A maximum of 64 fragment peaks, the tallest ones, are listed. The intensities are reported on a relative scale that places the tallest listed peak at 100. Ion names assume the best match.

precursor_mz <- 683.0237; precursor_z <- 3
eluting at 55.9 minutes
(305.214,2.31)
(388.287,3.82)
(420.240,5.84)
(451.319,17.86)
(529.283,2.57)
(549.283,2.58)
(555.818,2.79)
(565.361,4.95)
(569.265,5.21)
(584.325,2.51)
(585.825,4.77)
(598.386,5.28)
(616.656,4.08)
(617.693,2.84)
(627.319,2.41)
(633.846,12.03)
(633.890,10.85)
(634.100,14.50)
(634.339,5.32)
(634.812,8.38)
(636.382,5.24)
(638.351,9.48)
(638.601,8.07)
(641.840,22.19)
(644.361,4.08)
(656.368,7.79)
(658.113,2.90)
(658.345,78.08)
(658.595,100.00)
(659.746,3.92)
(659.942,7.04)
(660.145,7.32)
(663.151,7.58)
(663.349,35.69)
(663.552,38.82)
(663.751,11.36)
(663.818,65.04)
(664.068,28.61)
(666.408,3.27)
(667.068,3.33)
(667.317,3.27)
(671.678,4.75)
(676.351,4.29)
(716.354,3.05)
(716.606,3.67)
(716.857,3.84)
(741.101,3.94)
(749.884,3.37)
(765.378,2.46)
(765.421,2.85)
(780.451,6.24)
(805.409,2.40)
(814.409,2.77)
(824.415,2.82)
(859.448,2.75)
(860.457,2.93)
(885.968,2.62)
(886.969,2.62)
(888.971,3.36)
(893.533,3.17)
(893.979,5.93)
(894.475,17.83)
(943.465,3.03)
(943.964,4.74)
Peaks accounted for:
cleaved tag: 305.214
b1: 420.240
y1: 451.319
b2: 549.283
b4++: 555.818
b5++: 584.325
y2: 598.386
y6-H3PO4++: 636.382
b6++: 641.840
b7-H3PO4++: 676.351
y7++: 749.884
y3: 765.378
y8-H3PO4++: 765.421
y8-H2O++: 805.409
y8++: 814.409
First choice: (tmtpro)-DEEK(tmtpro)GDS(ph)FK(tmtpro)
Certainty: 90%
Molecular formula: C68[13C]21H143N14[15N]6O31P | Calculated mass: 2046.0492 Da | Error: +0.0 ppm | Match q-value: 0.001 | Protein match: PUB domain-containing protein, putative (PF3D7_0931400, C0H579) | Residues the ladder does not order: E3-K4

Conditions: Sample: Plasmodium falciparum 3D7. Conditions of this sample: strain: 3D7; material: schizonts; treatment: compound 2 for 2 h then washout for 15 min; extract: phosphopeptides (SMOAC TiO2 and Fe-NTA), high pH reversed-phase fraction; tmt mix: PKG-GFP control, pkg T695A and pkg T695E lines (rapamycin treated), 3 biological x 2 technical replicates; fraction: 4. Cleavage enzyme: trypsin. Recorded with CID fragmentation (instrument: Orbitrap Eclipse).